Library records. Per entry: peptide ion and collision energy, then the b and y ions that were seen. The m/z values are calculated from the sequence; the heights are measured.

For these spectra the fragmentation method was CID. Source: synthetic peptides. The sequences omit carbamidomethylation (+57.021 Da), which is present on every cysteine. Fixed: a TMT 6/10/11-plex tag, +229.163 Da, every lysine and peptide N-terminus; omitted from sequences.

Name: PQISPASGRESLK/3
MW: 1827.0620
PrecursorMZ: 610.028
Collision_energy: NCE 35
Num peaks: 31
188.6415 5 y1++
288.6996 5 y3++
327.2230 3 b1
376.2757 85 y1
431.2714 5 y5++
455.2816 41 b2
459.7821 21 y6++
489.3598 33 y2
503.2982 13 y7++
538.8167 5 y8++
562.3247 92 b9++
568.3656 49 b3
576.3918 79 y3
587.3431 100 y9++
626.8460 13 b10++
630.8591 74 y10++
655.3976 77 b4
670.3620 26 b11++
687.4011 69 y11++
705.4344 62 y4
726.9041 21 b12++
751.4304 18 y12++
752.4504 15 b5
823.4875 36 b6
861.5355 15 y5
910.5195 13 b7
918.5570 3 y6
967.5410 10 b8
1173.6790 8 y9
1260.7109 5 y10
1373.7950 5 y11

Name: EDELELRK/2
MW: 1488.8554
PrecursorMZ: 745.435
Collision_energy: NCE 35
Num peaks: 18
359.2128 21 b1
376.2757 55 y1
444.2974 15 y5++
474.2397 78 b2
508.8187 100 y6++
532.3768 6 y2
557.8007 23 b7++
566.3322 83 y7++
603.2823 34 b3
645.4609 96 y3
716.3664 22 b4
774.5035 8 y4
845.4090 86 b5
887.5876 28 y5
958.4930 11 b6
1016.6302 55 y6
1114.5941 31 b7
1131.6571 20 y7

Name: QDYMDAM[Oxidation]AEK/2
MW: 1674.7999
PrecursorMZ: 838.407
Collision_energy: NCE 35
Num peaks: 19
358.2288 12 b1
376.2757 26 y1
473.2557 67 b2
505.3183 7 y2
576.3555 14 y3
636.3190 15 b3
659.7964 6 y9++
723.3909 7 y4
767.3596 18 b4
794.4280 57 y5
882.3865 100 b5
909.4549 10 y6
953.4236 8 b6
1040.4954 7 y7
1100.4590 8 b7
1171.4961 4 b8
1203.5587 40 y8
1300.5387 15 b9
1318.5857 11 y9